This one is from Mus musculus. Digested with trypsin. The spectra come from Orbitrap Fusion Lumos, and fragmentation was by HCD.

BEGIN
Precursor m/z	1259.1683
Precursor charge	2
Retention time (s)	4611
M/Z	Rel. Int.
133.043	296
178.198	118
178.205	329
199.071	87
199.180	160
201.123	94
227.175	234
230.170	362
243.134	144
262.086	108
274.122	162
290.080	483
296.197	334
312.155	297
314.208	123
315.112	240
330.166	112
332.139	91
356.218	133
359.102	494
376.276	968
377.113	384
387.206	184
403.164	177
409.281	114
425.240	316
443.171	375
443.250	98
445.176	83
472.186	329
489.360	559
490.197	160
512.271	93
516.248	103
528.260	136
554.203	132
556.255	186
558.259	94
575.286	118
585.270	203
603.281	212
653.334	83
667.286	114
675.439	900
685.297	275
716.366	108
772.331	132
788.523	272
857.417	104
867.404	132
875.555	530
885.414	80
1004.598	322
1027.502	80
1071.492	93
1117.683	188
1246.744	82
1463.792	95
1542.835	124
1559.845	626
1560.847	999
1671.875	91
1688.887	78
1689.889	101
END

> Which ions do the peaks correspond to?
376.276 (y1 +K[TMT6plex]), 489.360 (y2 +I), 675.439 (y3 +W), 788.523 (y4 +L), 875.555 (y5 +S), 1004.598 (y6 +E), 1117.683 (y7 +L), 1559.845 (y11), 1688.887 (y12 +E), 227.175 (b2 +LL), 387.206 (b3 +C[Carbamidomethyl]), 516.248 (b4 +E), 603.281 (b5 +S), 716.366 (b6 +L), 1671.875 (y12-NH3), 585.270 (b5-H2O), 199.180 (a2), 575.286 (a5), 296.197 (SLL-H2O internal), 312.155 (ESL-H2O internal), 314.208 (SLL internal), 315.112 (PGC[Carbamidomethyl] internal), 330.166 (ESL internal), 356.218 (LLE internal), 359.102 (C[Carbamidomethyl]ES-H2O internal), 377.113 (C[Carbamidomethyl]ES internal), 403.164 (LC[Carbamidomethyl]E internal), 443.171 (PGC[Carbamidomethyl]Q internal), 443.250 (ESLL internal), 490.197 (LC[Carbamidomethyl]ES internal), 556.255 (PGC[Carbamidomethyl]QL internal), 685.297 (PGC[Carbamidomethyl]QLE internal), 133.043 (C(cam) immonium), 230.170 (cleaved tag), 1560.847 (y11 13C), 1689.889 (y12 13C)

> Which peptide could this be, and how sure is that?
LLC[Carbamidomethyl]ESLLEPGC[Carbamidomethyl]QLESLWIK[TMT6plex] [firm]

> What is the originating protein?
Ribonuclease inhibitor (Rnh1, Q91VI7), residues 298 to 316.

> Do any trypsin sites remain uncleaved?
None were missed.

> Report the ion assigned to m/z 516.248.
Assignment for m/z 516.248: b4, i.e. the first 4 residues (LLCE), charge 1+.

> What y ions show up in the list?
y1, y2, y3, y4, y5, y6, y7, y11 and y12.